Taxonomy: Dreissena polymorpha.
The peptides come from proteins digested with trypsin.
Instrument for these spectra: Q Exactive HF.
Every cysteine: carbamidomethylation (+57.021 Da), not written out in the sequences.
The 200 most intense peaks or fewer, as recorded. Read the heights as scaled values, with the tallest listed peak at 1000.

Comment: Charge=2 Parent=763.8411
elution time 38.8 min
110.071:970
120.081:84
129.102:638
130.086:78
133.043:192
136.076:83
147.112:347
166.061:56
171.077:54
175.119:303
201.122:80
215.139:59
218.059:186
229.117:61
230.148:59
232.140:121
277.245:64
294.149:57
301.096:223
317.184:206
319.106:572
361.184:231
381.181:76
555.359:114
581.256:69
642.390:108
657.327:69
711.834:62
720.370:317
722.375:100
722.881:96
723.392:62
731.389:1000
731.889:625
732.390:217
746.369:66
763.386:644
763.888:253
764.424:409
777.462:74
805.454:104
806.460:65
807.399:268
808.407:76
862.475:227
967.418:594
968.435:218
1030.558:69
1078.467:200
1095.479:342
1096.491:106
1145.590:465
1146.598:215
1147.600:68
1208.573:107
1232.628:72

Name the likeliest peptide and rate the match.
CGTLQCSPYVEGR, high, 99%

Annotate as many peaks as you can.
- 133.04: a_1
- 136.08: Imm-Y
- 175.12: y_1
- 218.06: b_2
- 232.14: y_2
- 301.10: b_3-H2O
- 319.11: b_3
- 361.18: y_3
- 720.37: y_6
- 807.40: y_7
- 808.41: y_7 M+1
- 1078.47: y_9-NH3
- 1095.48: y_9
- 1096.49: y_9 M+1
- 1208.57: y_10

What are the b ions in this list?
b2 and b3.

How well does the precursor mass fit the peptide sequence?
With a calculated m/z of 763.8400, the error comes to +1.5 ppm.

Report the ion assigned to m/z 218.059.
mz=218.059; ion=b_2; description=the first 2 residues (CG), charge 1+

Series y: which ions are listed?
y1, y2, y3, y6, y7, y9 and y10.